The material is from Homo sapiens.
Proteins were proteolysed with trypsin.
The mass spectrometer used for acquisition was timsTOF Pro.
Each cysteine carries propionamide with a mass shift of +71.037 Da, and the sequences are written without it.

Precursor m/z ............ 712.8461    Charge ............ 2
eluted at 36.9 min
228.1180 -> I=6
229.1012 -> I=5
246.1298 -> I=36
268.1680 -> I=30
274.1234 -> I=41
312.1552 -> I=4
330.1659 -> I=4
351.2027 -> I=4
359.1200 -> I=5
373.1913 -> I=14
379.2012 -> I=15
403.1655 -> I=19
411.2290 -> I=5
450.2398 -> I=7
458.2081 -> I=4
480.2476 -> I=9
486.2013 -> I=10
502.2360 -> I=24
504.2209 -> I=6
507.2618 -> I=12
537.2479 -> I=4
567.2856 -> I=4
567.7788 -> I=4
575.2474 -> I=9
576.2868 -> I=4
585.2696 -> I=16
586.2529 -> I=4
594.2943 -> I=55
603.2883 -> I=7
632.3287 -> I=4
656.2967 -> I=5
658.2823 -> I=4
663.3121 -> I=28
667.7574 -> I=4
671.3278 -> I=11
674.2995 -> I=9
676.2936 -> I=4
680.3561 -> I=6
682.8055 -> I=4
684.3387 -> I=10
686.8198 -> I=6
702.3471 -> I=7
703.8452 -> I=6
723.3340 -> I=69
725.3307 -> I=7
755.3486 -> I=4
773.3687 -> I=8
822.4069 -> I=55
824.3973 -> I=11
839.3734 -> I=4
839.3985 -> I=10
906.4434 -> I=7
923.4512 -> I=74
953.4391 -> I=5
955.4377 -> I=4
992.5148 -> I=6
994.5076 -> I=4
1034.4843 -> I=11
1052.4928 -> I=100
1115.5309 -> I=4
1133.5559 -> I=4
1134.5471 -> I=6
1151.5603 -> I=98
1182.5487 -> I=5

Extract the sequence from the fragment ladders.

With a charge of 2+, the precursor at m/z 712.8461 amounts to 1423.678 Da as a neutral molecule.

Start at 19.018 (water plus a proton) and follow the y series from the C-terminus:
y ion 379.2012: +360.1834 = unidentified residues
y ion 450.2398: +71.0386 = A
y ion 507.2618: +57.0220 = G
y ion 594.2943: +87.0325 = S
y ion 723.3340: +129.0397 = E
y ion 822.4069: +99.0729 = V
y ion 923.4512: +101.0443 = T
y ion 1052.4928: +129.0416 = E
y ion 1151.5603: +99.0675 = V
MH+ exceeds the last y ion by 273.12, corresponding to a gap (could be C(+71.04) + V, or S + W, in either order)

The b-ion series, read from the N-terminus, with a start of 1.007 (one proton):
b2 274.1234: +273.1161 = a gap (could be C(+71.04) + V, or S + W, in either order)
b3 373.1913: +99.0679 = V
b4 502.2360: +129.0447 = E
b5 603.2883: +101.0523 = T
b6 702.3471: +99.0588 = V

Partial sequence: [gap 273.1161]VETVESGA[gap 360.1834].

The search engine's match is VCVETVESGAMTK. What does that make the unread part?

VC[+71.0371] weighs 273.115, for the gap of 273.1161.
MTK weighs 360.183, for the gap of 360.1834.
Calculated mass 1423.669 Da; observed 1423.678 Da.

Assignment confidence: near certain
Annotation: 1052.4928 = y(10), 1151.5603 = y(11), 923.4512 = y(9), 723.3340 = y(7), 822.4069 = y(8), 594.2943 = y(6), 274.1234 = b(2), 246.1298 = a(2), 663.3121 = y(12)++, 502.2360 = b(4), 403.1655 = int CVE, 585.2696 = b(5)-H2O, 379.2012 = y(3), 373.1913 = b(3), 507.2618 = y(5), 1034.4843 = y(10)-H2O, 684.3387 = b(6)-H2O, 450.2398 = y(4), 603.2883 = b(5), 702.3471 = b(6), 703.8452 = precursor-H2O++, 1134.5471 = y(11)-NH3, 312.1552 = int VET-H2O, 1133.5559 = y(11)-H2O, 567.7788 = y(11)-NH3++, 576.2868 = y(11)++, 330.1659 = int VET, 567.2856 = y(11)-H2O++